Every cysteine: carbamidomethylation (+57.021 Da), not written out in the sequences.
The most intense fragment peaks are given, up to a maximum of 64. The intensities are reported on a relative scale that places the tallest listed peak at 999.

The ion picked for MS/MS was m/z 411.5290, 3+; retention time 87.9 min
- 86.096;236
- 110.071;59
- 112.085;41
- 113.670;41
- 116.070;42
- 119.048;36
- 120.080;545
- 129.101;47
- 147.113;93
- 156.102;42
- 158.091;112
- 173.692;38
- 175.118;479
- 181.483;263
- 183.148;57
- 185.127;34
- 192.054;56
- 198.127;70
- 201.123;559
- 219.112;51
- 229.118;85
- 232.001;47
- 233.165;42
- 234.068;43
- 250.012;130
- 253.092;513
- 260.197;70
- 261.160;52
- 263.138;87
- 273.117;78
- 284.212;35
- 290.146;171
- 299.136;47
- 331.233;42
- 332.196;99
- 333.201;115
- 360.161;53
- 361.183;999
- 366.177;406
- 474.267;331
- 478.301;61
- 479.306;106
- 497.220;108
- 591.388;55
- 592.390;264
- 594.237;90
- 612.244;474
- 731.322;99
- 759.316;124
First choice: DHLMDFLADR
Confidence in the match: high
Mods: none
Calculated monoisotopic mass: 1231.5656 Da
Precursor mass error: -0.3 ppm
Explained intensity: 67%
Protein: Complement component 1 Q subcomponent-binding protein, mitochondrial (C1QBP, Q07021)
Organism: Homo sapiens
Neutral mass: 1231.565 Da
Peptide ends: one end was not made by the enzyme
Peak labels:
y3: 361.183
immonium F: 120.080
b2: 253.092
y1: 175.118
b5: 612.244
b3: 366.177
y4: 474.267
immonium L/I: 86.096
y2: 290.146
b6: 759.316
y1-NH3: 158.091
b4: 497.220
a6: 731.322
internal FLA: 332.196
b5-H2O: 594.237
y2-NH3: 273.117
immonium H: 110.071
internal LMD: 360.161
internal FL: 261.160
internal FL-CO: 233.165
immonium R-NH3: 112.085
internal LA: 185.127

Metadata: Source organism: Homo sapiens. Conditions of this sample: strain: HEK293T; material: cells; genotype: overexpression of FLAG-tagged LARS; extract: anti-FLAG affinity purification, in-gel digest of LARS band. Digestion: trypsin. The spectra were recorded on Orbitrap Eclipse.